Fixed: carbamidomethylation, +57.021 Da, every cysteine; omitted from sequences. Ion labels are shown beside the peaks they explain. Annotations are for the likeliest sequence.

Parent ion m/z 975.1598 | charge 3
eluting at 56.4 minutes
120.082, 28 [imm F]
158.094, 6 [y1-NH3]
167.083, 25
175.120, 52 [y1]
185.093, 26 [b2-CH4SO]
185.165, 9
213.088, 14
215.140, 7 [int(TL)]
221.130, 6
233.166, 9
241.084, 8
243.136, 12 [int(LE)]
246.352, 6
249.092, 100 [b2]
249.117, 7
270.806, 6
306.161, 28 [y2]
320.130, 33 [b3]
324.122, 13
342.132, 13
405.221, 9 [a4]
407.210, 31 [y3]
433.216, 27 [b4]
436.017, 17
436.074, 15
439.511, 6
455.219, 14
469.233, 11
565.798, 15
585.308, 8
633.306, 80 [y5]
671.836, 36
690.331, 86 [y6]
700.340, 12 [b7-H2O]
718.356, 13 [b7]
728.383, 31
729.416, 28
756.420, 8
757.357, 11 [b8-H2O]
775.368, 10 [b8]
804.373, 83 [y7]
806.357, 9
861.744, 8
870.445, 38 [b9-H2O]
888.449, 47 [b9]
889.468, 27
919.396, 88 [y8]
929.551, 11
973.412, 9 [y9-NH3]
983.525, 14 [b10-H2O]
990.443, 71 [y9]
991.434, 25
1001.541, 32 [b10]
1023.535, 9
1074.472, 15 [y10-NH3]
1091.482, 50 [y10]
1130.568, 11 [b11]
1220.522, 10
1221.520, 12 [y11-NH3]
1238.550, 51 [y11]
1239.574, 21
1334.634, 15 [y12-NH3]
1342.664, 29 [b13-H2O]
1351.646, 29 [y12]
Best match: M(ox)TAIGDLGLLEETLVIFTADNGPETMR - 99%
PTMs: oxidation on M1
Chemical formula: C126H207N31O44S2
Monoisotopic mass: 2922.4355 Da
Source protein: Arylsulfatase A (ARSA, P15289)
Observed mass: 2922.458 Da
Residues whose order the peaks leave open: M1-T2, G5-L7, E12-V15, P23-E24

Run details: The specimen is from Homo sapiens. The method of fragmentation was HCD.